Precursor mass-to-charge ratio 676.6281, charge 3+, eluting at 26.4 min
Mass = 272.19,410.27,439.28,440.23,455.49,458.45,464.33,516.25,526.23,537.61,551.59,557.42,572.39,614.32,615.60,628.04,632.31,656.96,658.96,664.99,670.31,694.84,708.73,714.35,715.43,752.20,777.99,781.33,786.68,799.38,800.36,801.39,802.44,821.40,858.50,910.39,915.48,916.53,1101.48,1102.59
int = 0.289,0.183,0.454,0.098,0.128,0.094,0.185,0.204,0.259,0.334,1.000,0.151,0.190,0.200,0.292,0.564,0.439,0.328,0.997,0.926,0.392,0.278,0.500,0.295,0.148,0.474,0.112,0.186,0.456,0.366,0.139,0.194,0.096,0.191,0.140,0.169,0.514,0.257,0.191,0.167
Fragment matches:
551.59: b8++
915.48: b7
708.73: b11++
752.20: b12++
439.28: y3
670.31: y6
799.38: y7
714.35: b4
615.60: b9++
272.19: y2
526.23: y4
916.53: b7 13C
614.32: y11++
801.39: b5
1101.48: b8
572.39: y6-H3PO4
781.33: y7-H2O
464.33: y8++
910.39: y8-NH3
1102.59: b8 13C
557.42: y9++
715.43: b4 13C
858.50: b6
800.36: y7 13C
440.23: y3 13C
802.44: b5 13C
458.45: b7++
Candidate peptides:
- [TMT6plex]-SSFYSGGWQEGSSS[Phospho]PR (prob. 75%)
- [TMT6plex]-SSFYSGGWQEGSS[Phospho]SPR (prob. 20%)
From protein: Zinc finger and BTB domain-containing protein 8A (ZBTB8A, Q96BR9)
Species: Homo sapiens

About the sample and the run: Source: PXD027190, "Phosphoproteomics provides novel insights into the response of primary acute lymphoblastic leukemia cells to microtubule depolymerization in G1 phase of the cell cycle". The sample comes from Homo sapiens. Sample conditions: strain: ALL-5 primary acute lymphoblastic leukemia cells; material: cells (G1 phase, elutriated); health: acute lymphoblastic leukemia; medium: Iscove's Modified Dulbecco's Medium with supplements; extract: phosphopeptide enriched (TiO2 and Fe-NTA). Cleavage enzyme: trypsin. The spectra were recorded on Orbitrap Fusion Lumos. Fragments were measured at unit resolution, so match them within 0.5 m/z.